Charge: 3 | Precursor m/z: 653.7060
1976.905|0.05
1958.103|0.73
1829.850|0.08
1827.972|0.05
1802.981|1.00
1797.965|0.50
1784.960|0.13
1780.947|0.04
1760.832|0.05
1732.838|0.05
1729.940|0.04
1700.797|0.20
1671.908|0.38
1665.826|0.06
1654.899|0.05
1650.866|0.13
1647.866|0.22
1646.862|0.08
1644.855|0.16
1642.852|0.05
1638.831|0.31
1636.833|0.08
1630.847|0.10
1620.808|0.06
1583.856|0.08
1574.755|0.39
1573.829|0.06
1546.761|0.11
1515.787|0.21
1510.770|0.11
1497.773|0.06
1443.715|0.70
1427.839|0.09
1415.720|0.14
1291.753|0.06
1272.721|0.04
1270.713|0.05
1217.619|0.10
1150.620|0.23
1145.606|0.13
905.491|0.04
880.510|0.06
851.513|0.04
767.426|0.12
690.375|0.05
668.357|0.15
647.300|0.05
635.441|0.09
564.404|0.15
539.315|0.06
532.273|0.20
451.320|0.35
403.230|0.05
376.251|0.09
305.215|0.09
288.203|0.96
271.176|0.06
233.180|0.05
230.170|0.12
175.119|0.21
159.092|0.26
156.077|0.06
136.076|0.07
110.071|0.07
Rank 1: (+304.21)-AYEVLK(+304.21)DEDLR - very high, 99%
Formula: C75[13C]14H145N17[15N]4O27; Explained intensity: 26%; Backbone bonds with an ion: 10 of 10; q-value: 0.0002; Source protein: DnaJ homolog subfamily C member 10 (Dnajc10, Q498R3); Position in protein: 83-93; Organism: Rattus norvegicus
Ion assignments:
y2: 288.20
b9: 1671.91
y1: 175.12
y4: 532.27
b3: 668.36
b4: 767.43
b1: 376.25
whole tag: 305.22
b7: 1427.84
y10: 1583.86
Y immonium: 136.08
b5: 880.51
y2-NH3: 271.18
y8: 1291.75
b2: 539.32
y5: 647.30
y3: 403.23
Looks chimeric with: (+304.21)-DNTRPGANSPEMWSEAIK(+304.21) (4+), giving y1 451.32, y2 564.40, y3 635.44, y5 851.51, b9 1217.62, b11 1443.72, b12 1574.76, b13 1760.83, b15 1976.91

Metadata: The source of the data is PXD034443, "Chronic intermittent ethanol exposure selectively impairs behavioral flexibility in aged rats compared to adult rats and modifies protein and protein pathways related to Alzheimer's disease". The analysed material came from Rattus norvegicus. Recorded for this sample: material: hippocampus; time: young adult (8 weeks old at start); tmt mix: ethanol gavage and water gavage rats; fraction: 21. Proteins were proteolysed with trypsin. Mass spectrometer: Q Exactive HF.